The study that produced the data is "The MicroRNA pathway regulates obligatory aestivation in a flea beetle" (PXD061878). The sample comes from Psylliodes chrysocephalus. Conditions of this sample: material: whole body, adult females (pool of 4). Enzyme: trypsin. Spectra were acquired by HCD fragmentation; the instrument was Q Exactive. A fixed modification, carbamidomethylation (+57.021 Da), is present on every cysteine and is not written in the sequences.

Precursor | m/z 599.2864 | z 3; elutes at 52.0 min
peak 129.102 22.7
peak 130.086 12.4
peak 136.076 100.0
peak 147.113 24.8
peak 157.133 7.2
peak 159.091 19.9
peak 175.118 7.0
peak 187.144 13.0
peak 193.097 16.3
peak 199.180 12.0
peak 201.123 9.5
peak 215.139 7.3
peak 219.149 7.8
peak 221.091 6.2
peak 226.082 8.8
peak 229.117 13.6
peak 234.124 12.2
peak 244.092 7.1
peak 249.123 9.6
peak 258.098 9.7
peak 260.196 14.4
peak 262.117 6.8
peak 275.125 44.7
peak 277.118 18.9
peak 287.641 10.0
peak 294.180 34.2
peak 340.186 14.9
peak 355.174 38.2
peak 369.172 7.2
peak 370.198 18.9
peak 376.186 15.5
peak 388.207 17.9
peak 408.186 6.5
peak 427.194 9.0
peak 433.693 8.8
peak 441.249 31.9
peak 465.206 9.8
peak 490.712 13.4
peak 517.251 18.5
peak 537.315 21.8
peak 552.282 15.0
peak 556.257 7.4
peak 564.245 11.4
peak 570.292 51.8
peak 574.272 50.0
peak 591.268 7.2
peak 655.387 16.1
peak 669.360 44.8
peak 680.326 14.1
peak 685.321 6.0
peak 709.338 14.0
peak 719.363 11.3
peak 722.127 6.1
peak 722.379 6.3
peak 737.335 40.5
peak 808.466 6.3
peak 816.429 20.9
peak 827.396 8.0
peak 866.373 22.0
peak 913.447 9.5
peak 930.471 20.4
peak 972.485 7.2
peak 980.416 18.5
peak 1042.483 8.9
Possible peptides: {"HHIEGYENFVEFFK": 0.99}
PTMs: none; Elemental formula: C86H114N20O23; Intensity explained: 74%; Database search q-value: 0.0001; Source protein: Thioredoxin domain-containing protein 17 (PSYICH_LOCUS2595, A0A9P0CLM7); Organism: Psylliodes chrysocephalus; Observed mass: 1794.837 Da; Order not fixed by the main ion series: none
Interpreted peaks:
* 147.113 = y1
* 294.180 = y2
* 441.249 = y3
* 570.292 = y4
* 669.360 = y5
* 816.429 = y6
* 930.471 = y7
* 275.125 = b2
* 388.207 = b3
* 517.251 = b4
* 574.272 = b5
* 287.641 = b5++
* 737.335 = b6
* 369.172 = b6++
* 866.373 = b7
* 433.693 = b7++
* 980.416 = b8
* 490.712 = b8++
* 564.245 = b9++
* 129.102 = y1-H2O
* 130.086 = y1-NH3
* 552.282 = y4-H2O
* 913.447 = y7-NH3
* 1042.483 = y8-NH3
* 370.198 = b3-H2O
* 556.257 = b5-H2O
* 709.338 = a6
* 193.097 = GY-CO internal
* 201.123 = VE-CO internal
* 221.091 = GY internal
* 226.082 = EN-H2O internal
* 229.117 = VE internal
* 234.124 = NF-CO internal
* 244.092 = EN internal
* 249.123 = EF-CO internal
* 262.117 = NF internal
* 277.118 = EF internal
* 376.186 = FVE internal
* 136.076 = imm Y